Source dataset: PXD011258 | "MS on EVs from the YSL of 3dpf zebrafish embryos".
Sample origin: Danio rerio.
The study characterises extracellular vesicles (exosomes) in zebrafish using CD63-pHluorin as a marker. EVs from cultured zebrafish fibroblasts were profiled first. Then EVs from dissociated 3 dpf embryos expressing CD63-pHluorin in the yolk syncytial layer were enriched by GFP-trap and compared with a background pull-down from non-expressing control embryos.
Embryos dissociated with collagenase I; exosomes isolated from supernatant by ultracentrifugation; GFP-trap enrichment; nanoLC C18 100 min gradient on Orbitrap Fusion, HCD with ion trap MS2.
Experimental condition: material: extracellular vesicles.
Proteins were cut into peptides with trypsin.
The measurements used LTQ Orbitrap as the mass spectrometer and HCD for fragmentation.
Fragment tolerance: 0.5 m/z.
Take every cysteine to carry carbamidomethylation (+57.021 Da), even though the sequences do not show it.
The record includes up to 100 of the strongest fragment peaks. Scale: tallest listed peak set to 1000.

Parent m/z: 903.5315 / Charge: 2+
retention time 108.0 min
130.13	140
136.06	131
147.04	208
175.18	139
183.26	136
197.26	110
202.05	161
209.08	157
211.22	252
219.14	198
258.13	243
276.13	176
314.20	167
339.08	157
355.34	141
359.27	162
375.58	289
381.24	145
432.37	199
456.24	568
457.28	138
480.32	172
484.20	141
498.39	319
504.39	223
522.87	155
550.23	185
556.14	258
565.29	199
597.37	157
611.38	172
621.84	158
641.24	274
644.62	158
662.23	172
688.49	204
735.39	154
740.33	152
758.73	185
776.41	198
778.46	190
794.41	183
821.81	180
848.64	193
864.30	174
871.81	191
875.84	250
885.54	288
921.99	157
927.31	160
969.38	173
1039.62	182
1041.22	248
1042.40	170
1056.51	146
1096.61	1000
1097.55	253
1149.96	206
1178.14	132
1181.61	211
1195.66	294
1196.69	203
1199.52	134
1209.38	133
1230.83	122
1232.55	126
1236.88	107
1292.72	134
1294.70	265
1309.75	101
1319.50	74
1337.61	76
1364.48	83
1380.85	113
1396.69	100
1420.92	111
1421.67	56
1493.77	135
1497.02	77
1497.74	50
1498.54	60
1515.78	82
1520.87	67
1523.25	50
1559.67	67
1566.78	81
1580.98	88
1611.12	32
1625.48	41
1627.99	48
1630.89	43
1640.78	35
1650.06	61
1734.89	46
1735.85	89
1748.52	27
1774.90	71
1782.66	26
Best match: LPVTTVVGCPINVPLVK, 0.99
Modifications: only the fixed ones
Formula: C83H144N20O22S
Theoretical neutral mass: 1805.0485 Da
Share of listed intensity explained: 25%
Backbone bonds with an ion: 8 of 16
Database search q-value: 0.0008
Source protein: Acyltransferase (mogat3b, A2BHM7)
Residues the ladder does not order: L1-P2, V3-T5, C9-V13, L15-V16
Fragment assignments:
y1: 147.04
a2: 183.26
b2: 211.22
y3: 359.27
y4: 456.24
y4 isotope: 457.28
a5: 484.20
b6: 611.38
y9: 1039.62
y10: 1096.61
y10 isotope: 1097.55
y11: 1195.66
y11 isotope: 1196.69
y12: 1294.70